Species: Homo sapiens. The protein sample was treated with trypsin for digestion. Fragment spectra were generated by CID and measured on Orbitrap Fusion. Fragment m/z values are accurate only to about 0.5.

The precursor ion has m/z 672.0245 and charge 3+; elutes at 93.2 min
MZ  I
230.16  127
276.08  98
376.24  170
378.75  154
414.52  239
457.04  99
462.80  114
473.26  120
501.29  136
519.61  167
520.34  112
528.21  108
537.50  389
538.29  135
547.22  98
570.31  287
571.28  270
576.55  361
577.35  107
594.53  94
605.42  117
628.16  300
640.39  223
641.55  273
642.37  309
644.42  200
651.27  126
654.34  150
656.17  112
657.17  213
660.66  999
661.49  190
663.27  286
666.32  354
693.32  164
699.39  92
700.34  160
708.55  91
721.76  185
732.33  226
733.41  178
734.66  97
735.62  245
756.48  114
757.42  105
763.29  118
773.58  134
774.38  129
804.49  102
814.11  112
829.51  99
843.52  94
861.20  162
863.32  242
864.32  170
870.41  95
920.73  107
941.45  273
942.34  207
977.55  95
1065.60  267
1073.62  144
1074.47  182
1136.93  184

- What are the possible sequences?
  [TMT6plex]-VSPQDANPLMANGTLTR
Match confidence: very high, 99%

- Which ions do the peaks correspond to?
  276.08	y2
473.26	y4-17
537.50	y10^2
547.22	y5
576.55	b9^2
594.53	y11^2
666.32	precursor-18^3
732.33	y7
756.48	b5
843.52	y16^2
863.32	y8
864.32	y8 13C
920.73	b16^2
941.45	b7
942.34	b7 13C
1073.62	y10

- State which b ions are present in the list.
  b5, b7, b9 and b16.

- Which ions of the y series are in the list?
  y2, y5, y7, y8, y10, y11 and y16.

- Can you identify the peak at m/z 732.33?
  The annotation at m/z 732.33 is y7, which stands for the last 7 residues (ANGTLTR), charge 1+.